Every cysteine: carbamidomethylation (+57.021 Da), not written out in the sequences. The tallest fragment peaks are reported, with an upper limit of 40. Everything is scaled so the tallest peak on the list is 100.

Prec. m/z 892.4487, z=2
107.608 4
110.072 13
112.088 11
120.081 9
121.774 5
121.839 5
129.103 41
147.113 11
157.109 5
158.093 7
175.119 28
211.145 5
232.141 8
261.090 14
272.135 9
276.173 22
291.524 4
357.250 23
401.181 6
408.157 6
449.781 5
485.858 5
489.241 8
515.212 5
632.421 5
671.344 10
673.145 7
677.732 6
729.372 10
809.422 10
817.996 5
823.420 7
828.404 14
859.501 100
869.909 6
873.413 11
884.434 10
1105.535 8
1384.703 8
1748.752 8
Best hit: RDEGGLVIACTHTQAR
ID confidence: 90%
Monoisotopic mass: 1782.8795 Da; Precursor error: +1.9 ppm; Matched intensity: 21%; Bonds covered: 5 of 15; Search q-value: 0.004; Source protein: LysR substrate-binding domain protein (L490_3507, A0ABR4RK61); Position in protein: 90-105; Taxon: Bordetella bronchiseptica; Neutral mass: 1782.883 Da; Stretches of unproven order: R1-D2, L6-A9, C10-A15
Marked peaks: imm(H) (110.072), imm(R-NH3) (112.088), y1-H2O (157.109), y1-NH3 (158.093), y1 (175.119), b2 (272.135), b3 (401.181), b5 (515.212), b8-NH3 (823.420), y7 (873.413)

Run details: Sampled organism(s): Bordetella bronchiseptica. Experimental condition: material: cells; medium: Stainer-Scholte medium. Digestion: trypsin. Instrument | Q Exactive.